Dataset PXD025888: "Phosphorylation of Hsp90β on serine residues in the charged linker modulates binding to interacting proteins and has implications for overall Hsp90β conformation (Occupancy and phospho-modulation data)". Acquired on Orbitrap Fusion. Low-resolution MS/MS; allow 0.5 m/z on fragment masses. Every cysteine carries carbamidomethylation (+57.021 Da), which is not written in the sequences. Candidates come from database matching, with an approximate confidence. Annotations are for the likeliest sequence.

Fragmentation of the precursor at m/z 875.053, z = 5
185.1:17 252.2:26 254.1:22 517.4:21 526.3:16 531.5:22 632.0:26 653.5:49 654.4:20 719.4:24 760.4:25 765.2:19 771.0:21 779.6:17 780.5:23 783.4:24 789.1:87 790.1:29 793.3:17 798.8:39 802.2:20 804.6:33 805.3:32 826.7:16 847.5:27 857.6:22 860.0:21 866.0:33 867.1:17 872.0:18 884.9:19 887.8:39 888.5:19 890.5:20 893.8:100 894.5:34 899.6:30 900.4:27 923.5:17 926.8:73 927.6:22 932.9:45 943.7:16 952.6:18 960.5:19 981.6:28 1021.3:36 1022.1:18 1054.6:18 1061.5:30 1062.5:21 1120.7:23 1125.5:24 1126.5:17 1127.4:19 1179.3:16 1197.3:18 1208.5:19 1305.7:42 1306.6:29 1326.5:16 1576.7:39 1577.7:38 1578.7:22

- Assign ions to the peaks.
  y(2)+ at 252.2, y(4)+ at 517.4, y(6)+ at 719.4, y(7)+ at 847.5, y(8)+ at 960.5, y(9)+ at 1061.5, y(9)++ at 531.5, y(10)+ at 1208.5, y(11)+ at 1305.7, y(11)++ at 653.5, y(14)+ at 1576.7, y(14)++ at 789.1, b(5)+ at 526.3, b(11)+ at 1125.5, b(12)++ at 632.0, b(15)++ at 805.3, b(18)++ at 952.6, b(19)++ at 1021.3, b(22)+++ at 771.0, b(23)+++ at 804.6, b(25)+++ at 866.0, b(26)+++ at 899.6, b(23)-H2O++ at 1197.3, b(27)+++ or y(17)++ at 932.9, y(9)+ 13C at 1062.5, b(11)+ 13C at 1126.5, y(11)+ 13C at 1306.6, y(14)+ 13C at 1577.7

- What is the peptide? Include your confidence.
  AETHSSSTPVQHPIK[+8.0142]PVVHPTATPSTVPSSPFTLQSDHQPK[+8.0142] [very strong]

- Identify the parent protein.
  WW domain-containing adapter protein with coiled-coil (WAC, Q9BTA9), residues 237 to 277.

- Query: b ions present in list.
  b5, b11, b12, b15, b18, b19, b22, b23, b25 and b26.